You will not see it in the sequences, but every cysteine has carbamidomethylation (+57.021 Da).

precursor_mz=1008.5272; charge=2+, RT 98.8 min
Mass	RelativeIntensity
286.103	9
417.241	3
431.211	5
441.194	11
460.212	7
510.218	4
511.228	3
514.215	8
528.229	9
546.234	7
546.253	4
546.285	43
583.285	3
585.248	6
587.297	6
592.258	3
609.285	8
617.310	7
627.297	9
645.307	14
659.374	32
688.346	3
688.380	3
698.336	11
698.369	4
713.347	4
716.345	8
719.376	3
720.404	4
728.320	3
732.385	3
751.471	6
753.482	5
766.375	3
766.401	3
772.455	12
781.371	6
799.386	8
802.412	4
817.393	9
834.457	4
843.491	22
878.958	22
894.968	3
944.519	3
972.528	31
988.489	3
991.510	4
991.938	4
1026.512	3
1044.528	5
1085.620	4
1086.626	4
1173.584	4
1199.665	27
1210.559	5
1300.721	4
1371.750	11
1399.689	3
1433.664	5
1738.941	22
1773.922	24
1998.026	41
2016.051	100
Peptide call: EISESVATNIEALIEELR, 99%
Formula: C86H146N22O33 | Bond coverage: 12 of 17 | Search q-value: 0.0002
Peak identities:
417.241  y3
441.194  b4-H2O
528.229  b5-H2O
546.234  b5
546.285  y4
617.310  a6
627.297  b6-H2O
645.307  b6
659.374  y5
688.346  a7
698.336  b7-H2O
716.345  b7
772.455  y6
799.386  b8-H2O
817.393  b8
843.491  y7
878.958  y16-NH3^2
972.528  y8
1026.512  b10-H2O
1044.528  b10
1085.620  y9
1086.626  y9 isotope
1199.665  y10
1300.721  y11
1371.750  y12
1773.922  y16
2016.051  prec

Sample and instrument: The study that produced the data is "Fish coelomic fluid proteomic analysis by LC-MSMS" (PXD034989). Peptides were produced with trypsin as the protease. The instrument was timsTOF Pro.